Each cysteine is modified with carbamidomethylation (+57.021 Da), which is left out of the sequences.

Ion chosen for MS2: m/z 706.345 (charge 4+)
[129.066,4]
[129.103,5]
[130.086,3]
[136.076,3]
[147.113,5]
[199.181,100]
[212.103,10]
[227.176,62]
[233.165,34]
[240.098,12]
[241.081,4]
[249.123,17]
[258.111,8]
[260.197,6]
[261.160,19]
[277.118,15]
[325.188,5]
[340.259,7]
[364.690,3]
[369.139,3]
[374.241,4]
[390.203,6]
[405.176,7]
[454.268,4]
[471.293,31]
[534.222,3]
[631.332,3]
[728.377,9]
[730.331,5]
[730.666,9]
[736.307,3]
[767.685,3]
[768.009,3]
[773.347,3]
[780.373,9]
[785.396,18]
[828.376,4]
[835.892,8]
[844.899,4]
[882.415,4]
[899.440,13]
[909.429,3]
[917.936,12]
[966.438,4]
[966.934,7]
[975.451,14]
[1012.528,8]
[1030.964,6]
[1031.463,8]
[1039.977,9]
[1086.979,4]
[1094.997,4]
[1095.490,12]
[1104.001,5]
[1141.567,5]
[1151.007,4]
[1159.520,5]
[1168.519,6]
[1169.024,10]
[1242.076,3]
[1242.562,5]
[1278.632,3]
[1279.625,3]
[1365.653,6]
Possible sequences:
1) IIIFEQEN(deam)FQGHSHELNGPCPNLK, 80%
2) IIIFEQENFQ(deam)GHSHELNGPCPNLK, 20%
From protein: Beta-crystallin B2 (CRYBB2, P43320); Position in protein: 19-42; Precursor neutral mass: 2821.351 Da
Peaks accounted for for the leading candidate:
[129.066,4] <?>
[129.103,5] <y1-H2O>
[130.086,3] <y1-NH3>
[136.076,3] <?>
[147.113,5] <y1>
[199.181,100] <a2>
[212.103,10] <PN internal>
[227.176,62] <b2>
[233.165,34] <IF-CO internal>
[240.098,12] <EQ-H2O internal>
[241.081,4] <?>
[249.123,17] <FE-CO internal>
[258.111,8] <EQ internal>
[260.197,6] <y2>
[261.160,19] <IF internal>
[277.118,15] <FE internal>
[325.188,5] <PNL internal>
[340.259,7] <b3>
[364.690,3] <y6 2+>
[369.139,3] <?>
[374.241,4] <y3>
[390.203,6] <IFE internal>
[405.176,7] <FEQ internal>
[454.268,4] <y4-NH3>
[471.293,31] <y4>
[534.222,3] <FEQE internal>
[631.332,3] <?>
[728.377,9] <y6>
[730.331,5] <?>
[730.666,9] <?>
[736.307,3] <?>
[767.685,3] <?>
[768.009,3] <?>
[773.347,3] <?>
[780.373,9] <y14 2+>
[785.396,18] <y7>
[828.376,4] <y21 3+>
[835.892,8] <y15-NH3 2+>
[844.899,4] <?>
[882.415,4] <y8-NH3>
[899.440,13] <y8>
[909.429,3] <y16-NH3 2+>
[917.936,12] <y16 2+>
[966.438,4] <y17-H2O 2+>
[966.934,7] <y17-NH3 2+>
[975.451,14] <y17 2+>
[1012.528,8] <y9>
[1030.964,6] <y18-H2O 2+>
[1031.463,8] <y18-NH3 2+>
[1039.977,9] <y18 2+>
[1086.979,4] <?>
[1094.997,4] <y19-H2O 2+>
[1095.490,12] <y19-NH3 2+>
[1104.001,5] <y19 2+>
[1141.567,5] <y10>
[1151.007,4] <?>
[1159.520,5] <y20-H2O 2+>
[1168.519,6] <y20 2+>
[1169.024,10] <y20 2+ M+1>
[1242.076,3] <?>
[1242.562,5] <?>
[1278.632,3] <y11>
[1279.625,3] <y11 M+1>
[1365.653,6] <y12>

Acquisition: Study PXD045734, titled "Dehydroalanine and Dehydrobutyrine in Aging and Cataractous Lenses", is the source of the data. The sample material stems from Homo sapiens. Proteolytic enzyme: trypsin. Fragmentation by HCD; spectra measured on Q Exactive.